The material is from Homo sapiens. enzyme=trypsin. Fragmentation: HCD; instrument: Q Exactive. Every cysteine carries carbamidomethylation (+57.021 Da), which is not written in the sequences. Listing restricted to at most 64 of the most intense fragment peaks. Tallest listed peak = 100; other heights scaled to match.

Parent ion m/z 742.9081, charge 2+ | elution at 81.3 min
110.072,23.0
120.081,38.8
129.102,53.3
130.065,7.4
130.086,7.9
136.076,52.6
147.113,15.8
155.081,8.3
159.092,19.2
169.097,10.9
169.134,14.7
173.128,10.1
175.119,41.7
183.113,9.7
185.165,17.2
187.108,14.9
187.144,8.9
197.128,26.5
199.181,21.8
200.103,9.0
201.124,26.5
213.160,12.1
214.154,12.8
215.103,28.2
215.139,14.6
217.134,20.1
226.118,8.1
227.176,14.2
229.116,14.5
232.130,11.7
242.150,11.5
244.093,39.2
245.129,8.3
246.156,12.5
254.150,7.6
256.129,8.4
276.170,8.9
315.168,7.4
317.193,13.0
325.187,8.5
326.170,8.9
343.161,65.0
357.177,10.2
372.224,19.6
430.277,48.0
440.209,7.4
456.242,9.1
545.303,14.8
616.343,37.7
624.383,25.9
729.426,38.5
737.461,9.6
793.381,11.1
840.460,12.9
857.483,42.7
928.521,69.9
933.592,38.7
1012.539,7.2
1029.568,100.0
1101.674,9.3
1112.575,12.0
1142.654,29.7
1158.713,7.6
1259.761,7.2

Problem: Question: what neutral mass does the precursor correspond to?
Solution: Computed: 1483.802 Da. Method: (m/z − 1.00728) × 2.

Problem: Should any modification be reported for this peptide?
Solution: No, nothing to report.

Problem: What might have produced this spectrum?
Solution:
* VDQLTAQLADLAAR (confidence 99%)

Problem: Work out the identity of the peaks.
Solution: {"y1": 175.119, "y2": 246.156, "y3": 317.193, "y4": 430.277, "y5": 545.303, "y6": 616.343, "y7": 729.426, "y8": 857.483, "y9": 928.521, "y10": 1029.568, "y11": 1142.654, "b2": 215.103, "b3": 343.161, "b4": 456.242, "y8-17": 840.460, "y10-17": 1012.539, "a2": 187.108, "a3": 315.168, "internal LT-28": 187.144, "internal LT-18": 197.128, "internal AQ": 200.103, "internal DL-28": 201.124, "internal QL-28": 214.154, "internal LT": 215.139, "internal DL": 229.116, "internal QL": 242.150, "internal DQ": 244.093, "internal DQL": 357.177}

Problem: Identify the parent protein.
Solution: Vinculin (VCL, P18206), residues 548 to 561.

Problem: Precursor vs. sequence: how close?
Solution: Theoretical m/z = 742.9070, thus error = +1.5 ppm.

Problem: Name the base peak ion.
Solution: mz=1029.568; ion=y10; description=the last 10 residues (TAQLADLAAR), charge 1+